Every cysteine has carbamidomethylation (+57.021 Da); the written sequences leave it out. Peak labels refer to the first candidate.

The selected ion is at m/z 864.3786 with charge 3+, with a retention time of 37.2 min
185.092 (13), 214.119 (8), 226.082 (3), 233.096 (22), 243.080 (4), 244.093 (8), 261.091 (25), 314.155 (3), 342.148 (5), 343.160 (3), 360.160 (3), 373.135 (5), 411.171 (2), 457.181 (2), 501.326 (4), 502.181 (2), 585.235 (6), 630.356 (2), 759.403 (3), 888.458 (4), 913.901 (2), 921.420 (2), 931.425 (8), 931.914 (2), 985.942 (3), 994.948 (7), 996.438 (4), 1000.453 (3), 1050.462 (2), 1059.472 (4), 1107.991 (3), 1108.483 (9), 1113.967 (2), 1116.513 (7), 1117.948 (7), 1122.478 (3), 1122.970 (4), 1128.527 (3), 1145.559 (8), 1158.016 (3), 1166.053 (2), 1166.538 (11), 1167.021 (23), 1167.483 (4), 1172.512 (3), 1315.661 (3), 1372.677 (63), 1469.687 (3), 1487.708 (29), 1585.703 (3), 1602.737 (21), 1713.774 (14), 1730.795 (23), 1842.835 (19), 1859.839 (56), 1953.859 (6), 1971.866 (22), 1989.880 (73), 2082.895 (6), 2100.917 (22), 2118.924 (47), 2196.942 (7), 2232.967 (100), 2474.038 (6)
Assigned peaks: int(VN) (214.119); int(NE-H2O) (226.082); a2 (233.096); b2-H2O (243.080); int(NE) (244.093); b2 (261.091); b3-H2O (342.148); int(VNE) (343.160); b3 (360.160); int(NEE) (373.135); b4-NH3 (457.181); y4 (501.326); int(NEEE) (502.181); b5-H2O (585.235); y6 (759.403); y7 (888.458); y17-H2O++ (921.420); y18-H2O++ (985.942); y18++ (994.948); y19-H2O++ (1050.462); y19++ (1059.472); y20-NH3++ (1107.991); y10-NH3 (1128.527); y10 (1145.559); y12 (1315.661); y13 (1372.677); y14-H2O (1469.687); y14 (1487.708); y15-NH3 (1585.703); y15 (1602.737); y16-NH3 (1713.774); y16 (1730.795); y17-NH3 (1842.835); y17 (1859.839); y18-NH3 (1971.866); y19-NH3 (2100.917)
Top hit: EMVNEEEQDDGGLGAEEEEGLRR
Assignment confidence: firm
Modified residues: none
Formula: C102H163N31O46S
Mass error: +1.9 ppm
Explained intensity: 54%
From protein: LNS2/PITP domain-containing protein (SMACR_02868, A0A8S8ZTV4)
Residues: 756-778

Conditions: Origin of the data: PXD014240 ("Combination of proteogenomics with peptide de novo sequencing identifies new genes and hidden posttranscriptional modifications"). The sample derives from Sordaria macrospora. Sample conditions: strain: R19027 (wild type); genotype: wild type; genome: PRJNA391581; material: mycelium; time: 7 days; medium: BMM liquid medium; method: trypsin digestion, pH 8. The protease used was trypsin.